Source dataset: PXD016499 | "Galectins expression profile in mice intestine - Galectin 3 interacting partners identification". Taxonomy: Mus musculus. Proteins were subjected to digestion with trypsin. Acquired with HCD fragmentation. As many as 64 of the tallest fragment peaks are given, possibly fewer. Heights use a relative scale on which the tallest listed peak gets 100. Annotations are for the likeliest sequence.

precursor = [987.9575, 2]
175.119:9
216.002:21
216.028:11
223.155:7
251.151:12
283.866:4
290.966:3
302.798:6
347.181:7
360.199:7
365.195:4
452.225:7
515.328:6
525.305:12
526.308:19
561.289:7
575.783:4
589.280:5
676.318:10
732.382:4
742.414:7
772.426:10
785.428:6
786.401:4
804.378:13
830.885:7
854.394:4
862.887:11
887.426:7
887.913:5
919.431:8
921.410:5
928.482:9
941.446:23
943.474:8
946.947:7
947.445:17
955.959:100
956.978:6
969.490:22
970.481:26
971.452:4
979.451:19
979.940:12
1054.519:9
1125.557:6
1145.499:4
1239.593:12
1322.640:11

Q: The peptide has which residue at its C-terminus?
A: Arginine, i.e. R.

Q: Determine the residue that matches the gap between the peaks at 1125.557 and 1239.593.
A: The spacing of 114.036 matches asparagine (N), whose residue mass is 114.043.

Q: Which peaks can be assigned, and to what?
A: {"955.959": "precursor-CH4SO++", "970.481": "b9-CH4SO+", "941.446": "y8+", "979.451": "precursor-NH3++", "804.378": "y7+", "251.151": "b2+", "1239.593": "y11+", "862.887": "y15++", "1322.640": "y12-CH4SO+", "676.318": "y6+", "175.119": "y1+", "1054.519": "y9+", "919.431": "y16++", "347.181": "b3-H2O+", "830.885": "y15-CH4SO++", "561.289": "a5+", "223.155": "a2+", "452.225": "b4+", "887.426": "y16-CH4SO++", "360.199": "y3+", "1125.557": "y10+", "589.280": "b5+", "365.195": "b3+"}

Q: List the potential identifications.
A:
#1 HLNSHM[+15.9949]NALHQGMQANR - 99%

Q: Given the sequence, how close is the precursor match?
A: Error -2.9 ppm vs. calculated m/z 987.9603.

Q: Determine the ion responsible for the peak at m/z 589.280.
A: It is b5+ at m/z 589.280: the first 5 residues (HLNSH), charge 1+.

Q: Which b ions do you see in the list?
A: b2, b3, b4 and b5.